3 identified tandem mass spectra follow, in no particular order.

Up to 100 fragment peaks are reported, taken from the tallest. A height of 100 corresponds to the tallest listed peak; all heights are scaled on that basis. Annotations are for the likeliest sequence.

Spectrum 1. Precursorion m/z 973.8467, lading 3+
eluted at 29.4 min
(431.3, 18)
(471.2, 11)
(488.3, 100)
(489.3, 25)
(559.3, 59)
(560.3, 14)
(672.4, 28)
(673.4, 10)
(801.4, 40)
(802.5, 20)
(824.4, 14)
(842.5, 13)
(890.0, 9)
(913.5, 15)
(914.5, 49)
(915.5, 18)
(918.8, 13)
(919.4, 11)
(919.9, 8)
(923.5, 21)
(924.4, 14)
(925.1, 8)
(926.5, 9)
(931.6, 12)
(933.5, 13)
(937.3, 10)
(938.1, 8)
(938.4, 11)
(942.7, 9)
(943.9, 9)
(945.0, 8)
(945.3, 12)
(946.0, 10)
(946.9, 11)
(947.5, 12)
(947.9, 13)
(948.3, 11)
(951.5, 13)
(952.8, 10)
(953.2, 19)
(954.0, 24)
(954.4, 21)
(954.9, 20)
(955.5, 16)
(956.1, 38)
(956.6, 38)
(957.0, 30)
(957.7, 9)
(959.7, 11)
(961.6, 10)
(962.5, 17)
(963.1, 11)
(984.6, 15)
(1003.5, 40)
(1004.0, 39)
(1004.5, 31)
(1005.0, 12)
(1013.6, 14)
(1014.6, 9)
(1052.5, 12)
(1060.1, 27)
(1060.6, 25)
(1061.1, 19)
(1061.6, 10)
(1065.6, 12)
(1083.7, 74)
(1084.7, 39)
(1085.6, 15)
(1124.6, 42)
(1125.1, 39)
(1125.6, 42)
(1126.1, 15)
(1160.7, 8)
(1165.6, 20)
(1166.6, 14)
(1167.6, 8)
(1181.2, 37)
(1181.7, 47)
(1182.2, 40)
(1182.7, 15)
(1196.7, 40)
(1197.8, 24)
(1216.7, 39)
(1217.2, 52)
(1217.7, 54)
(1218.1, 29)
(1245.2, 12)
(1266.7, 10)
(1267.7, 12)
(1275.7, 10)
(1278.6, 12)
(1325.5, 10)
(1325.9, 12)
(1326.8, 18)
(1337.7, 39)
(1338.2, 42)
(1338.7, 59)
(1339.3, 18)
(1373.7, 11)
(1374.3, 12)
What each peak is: 431.3 = y4 | 488.3 = y5 | 489.3 = y5 M+1 | 559.3 = y6 | 560.3 = y6 M+1 | 672.4 = y7 | 673.4 = y7 M+1 | 801.4 = y8 | 802.5 = y8 M+1 | 914.5 = y9 | 915.5 = y9 M+1 | 947.5 = b10 | 951.5 = y18++ | 954.0 = b19++ | 1003.5 = b20++ | 1013.6 = y10 | 1014.6 = y10 M+1 | 1060.1 = b21++ | 1124.6 = b22++ | 1181.2 = b23++ | 1216.7 = b24++ | 1245.2 = b25++ | 1266.7 = y13-H2O or y24-H2O++ | 1275.7 = y24++ | 1337.7 = b27++
Leading candidate: IGAGAPVYM[Oxidation]AAVLEYLAAEVLELAGNAAR
Certainty: good, 90%
Modified residues: oxidation on M9
Formula: C131H211N33O40S

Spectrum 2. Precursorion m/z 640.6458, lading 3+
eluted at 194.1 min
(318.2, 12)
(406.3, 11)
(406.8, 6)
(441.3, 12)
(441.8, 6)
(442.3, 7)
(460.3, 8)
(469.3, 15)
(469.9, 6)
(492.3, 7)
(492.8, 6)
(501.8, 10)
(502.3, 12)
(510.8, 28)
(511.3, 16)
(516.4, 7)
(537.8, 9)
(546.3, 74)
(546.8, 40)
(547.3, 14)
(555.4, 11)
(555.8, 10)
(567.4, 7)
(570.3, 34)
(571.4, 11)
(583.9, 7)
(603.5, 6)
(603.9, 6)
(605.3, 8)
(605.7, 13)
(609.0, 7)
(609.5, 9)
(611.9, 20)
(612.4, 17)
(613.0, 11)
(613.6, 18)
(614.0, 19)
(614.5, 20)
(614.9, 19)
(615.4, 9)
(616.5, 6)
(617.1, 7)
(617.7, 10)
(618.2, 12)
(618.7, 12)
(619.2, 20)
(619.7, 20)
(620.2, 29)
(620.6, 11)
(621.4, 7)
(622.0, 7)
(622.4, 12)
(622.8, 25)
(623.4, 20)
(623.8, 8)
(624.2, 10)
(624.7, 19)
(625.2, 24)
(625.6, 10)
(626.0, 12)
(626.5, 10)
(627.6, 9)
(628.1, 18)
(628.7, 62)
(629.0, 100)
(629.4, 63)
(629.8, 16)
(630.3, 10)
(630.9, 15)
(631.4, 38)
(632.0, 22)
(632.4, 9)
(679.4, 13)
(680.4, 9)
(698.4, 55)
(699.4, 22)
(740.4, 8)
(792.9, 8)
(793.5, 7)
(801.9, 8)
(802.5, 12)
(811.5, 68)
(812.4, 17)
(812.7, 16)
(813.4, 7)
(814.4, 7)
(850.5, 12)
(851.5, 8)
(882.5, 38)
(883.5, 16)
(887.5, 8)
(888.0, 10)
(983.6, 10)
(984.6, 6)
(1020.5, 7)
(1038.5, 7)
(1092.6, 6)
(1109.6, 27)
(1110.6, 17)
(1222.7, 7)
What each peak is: 318.2 = b3 | 406.3 = y6++ | 441.3 = y3 | 441.8 = y7++ | 460.3 = b9-H2O++ | 469.3 = b9++ | 492.3 = y8++ | 546.3 = b11-H2O++ | 555.4 = b11++ | 570.3 = y4 | 571.4 = y4 M+1 | 583.9 = y10-H2O++ | 611.9 = b12++ | 679.4 = b6 | 698.4 = y5 | 699.4 = y5 M+1 | 740.4 = b14++ | 792.9 = y14-H2O++ | 801.9 = y14++ | 811.5 = y6 | 812.4 = y6 M+1 | 850.5 = b8 | 882.5 = y7 | 883.5 = y7 M+1 | 983.6 = y8 | 984.6 = y8 M+1 | 1020.5 = b10-H2O | 1038.5 = b10 | 1109.6 = b11 | 1110.6 = b11 M+1 | 1222.7 = b12
Leading candidate: M[Oxidation]AVTFLGNSTAIQEM[Oxidation]FK
Certainty: firm, 99%
Modified residues: oxidation on M1 and oxidation on M15
Formula: C84H134N20O27S2

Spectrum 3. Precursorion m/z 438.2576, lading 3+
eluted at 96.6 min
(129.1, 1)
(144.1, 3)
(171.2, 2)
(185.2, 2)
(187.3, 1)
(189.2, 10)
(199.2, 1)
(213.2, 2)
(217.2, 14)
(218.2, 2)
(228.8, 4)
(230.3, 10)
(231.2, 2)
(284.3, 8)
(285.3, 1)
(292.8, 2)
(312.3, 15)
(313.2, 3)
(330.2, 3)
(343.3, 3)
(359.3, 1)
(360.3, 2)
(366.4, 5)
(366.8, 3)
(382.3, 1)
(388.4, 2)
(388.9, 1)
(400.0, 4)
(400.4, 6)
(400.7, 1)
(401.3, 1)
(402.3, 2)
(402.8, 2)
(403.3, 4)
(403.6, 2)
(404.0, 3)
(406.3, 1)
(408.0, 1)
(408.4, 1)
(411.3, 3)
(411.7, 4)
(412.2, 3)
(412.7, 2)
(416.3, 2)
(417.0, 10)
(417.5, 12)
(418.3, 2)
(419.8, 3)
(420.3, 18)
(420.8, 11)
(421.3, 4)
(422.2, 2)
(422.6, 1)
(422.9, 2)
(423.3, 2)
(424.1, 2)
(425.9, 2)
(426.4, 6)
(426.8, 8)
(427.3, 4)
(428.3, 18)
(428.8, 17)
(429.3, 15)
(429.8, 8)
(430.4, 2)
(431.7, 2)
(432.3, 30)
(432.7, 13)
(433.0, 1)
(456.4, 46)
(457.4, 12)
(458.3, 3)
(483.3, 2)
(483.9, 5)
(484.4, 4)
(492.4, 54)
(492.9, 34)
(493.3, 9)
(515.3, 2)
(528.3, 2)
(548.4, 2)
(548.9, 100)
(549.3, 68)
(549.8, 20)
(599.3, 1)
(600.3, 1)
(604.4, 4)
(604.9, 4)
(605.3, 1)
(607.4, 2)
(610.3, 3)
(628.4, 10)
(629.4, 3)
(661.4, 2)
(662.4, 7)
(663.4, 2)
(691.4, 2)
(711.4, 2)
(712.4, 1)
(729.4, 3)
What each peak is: 189.2 = a2 | 217.2 = b2 | 312.3 = b3-H2O | 330.2 = b3 | 343.3 = y6++ | 400.0 = y7++ | 428.3 = y8++ | 432.3 = precursor-H2O+++ | 456.4 = y4 | 457.4 = y4 M+1 | 492.4 = y9++ | 515.3 = b5 | 548.9 = y10++ | 628.4 = b6 | 629.4 = b6 M+1 | 729.4 = b7
Leading candidate: ESIQGITKPAIR
Certainty: firm, 99%
Modified residues: none
Formula: C57H101N17O18

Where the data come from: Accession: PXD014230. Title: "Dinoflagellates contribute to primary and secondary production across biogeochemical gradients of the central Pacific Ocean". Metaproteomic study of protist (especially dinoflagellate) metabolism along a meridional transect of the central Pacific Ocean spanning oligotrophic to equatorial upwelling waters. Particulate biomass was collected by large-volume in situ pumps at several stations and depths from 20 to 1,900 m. Filters extracted with SDS detergent method; 2 µg peptides injected on Dionex RSLCnano with online 2D active modulation, Orbitrap Fusion, MS1 380-1580 m/z at 240K resolution, data-dependent MS2. Sample details: organism: marine plankton community; material: particulate biomass on filter; setting: 600 m depth; station: 5. The enzyme used for digestion was trypsin. Mass spectrometer: Orbitrap Fusion. The fragment scans are low resolution (about ±0.5 m/z).